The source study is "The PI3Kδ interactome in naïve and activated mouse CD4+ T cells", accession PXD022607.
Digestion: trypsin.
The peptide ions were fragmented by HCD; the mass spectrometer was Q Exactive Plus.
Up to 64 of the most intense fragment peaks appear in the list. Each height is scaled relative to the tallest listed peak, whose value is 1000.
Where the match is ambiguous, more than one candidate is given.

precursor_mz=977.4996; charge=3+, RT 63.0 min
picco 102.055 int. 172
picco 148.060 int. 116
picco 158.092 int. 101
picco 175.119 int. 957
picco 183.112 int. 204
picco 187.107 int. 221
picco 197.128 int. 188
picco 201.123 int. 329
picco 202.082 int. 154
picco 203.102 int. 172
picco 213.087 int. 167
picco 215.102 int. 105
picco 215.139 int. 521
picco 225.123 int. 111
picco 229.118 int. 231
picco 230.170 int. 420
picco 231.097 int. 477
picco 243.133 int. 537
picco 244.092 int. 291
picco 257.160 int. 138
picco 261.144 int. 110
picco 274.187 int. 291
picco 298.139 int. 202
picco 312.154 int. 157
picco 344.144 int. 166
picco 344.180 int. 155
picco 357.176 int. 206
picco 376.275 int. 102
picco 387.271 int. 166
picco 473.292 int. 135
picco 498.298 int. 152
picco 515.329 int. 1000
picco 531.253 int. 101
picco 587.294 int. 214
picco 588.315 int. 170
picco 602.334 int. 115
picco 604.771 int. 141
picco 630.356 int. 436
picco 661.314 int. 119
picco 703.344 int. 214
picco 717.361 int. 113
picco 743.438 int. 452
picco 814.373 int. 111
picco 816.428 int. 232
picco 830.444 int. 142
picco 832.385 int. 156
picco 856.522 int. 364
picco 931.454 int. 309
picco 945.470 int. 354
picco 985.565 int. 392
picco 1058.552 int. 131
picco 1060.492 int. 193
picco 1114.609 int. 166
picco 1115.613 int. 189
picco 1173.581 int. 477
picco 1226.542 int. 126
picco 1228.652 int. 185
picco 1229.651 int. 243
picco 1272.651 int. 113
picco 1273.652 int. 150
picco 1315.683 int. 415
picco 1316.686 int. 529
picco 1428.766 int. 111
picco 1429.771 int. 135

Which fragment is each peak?
175.119: y1 +R | 274.187: y2 +V | 387.271: y3 +L | 515.329: y4 +Q | 630.356: y5 +D | 743.438: y6 +L | 856.522: y7 +L | 985.565: y8 +E | 1114.609: y9 +E | 1228.652: y10 +N | 1315.683: y11 +S | 1428.766: y12 +L | 243.133: b2 +LE | 830.444: b5 +DK(tmt)D | 945.470: b6 +D | 1058.552: b7 +L | 1173.581: b8 +D | 587.294: b8++ | 1272.651: b9 +V | 158.092: y1-NH3 | 257.160: y2-NH3 | 498.298: y4-NH3 | 225.123: b2-H2O | 215.139: a2 | 183.112: internal VT-H2O | 187.107: internal DV-CO | 201.123: internal VT | 202.082: internal SN | 203.102: internal TE-CO | 213.087: internal TE-H2O | 215.102: internal DV | 229.118: internal DL | 231.097: internal TE | 244.092: internal NE | 344.144: internal DDL | 344.180: internal TEL | 357.176: internal LDQ | 473.292: internal DK(tmt) | 588.315: internal DK(tmt)D | 602.334: internal EDK(tmt) | 703.344: internal DK(tmt)DD | 717.361: internal EDK(tmt)D | 102.055: Imm-E | 230.170: intact tag | 1115.613: y9 M+1 | 1229.651: y10 M+1 | 1273.652: b9 M+1 | 1316.686: y11 M+1 | 1429.771: y12 M+1

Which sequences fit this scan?
LEDK(tmt)DDLDVTELSNEELLDQLVR - 99%

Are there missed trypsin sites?
Cleavage was missed after K4, for a total of 1.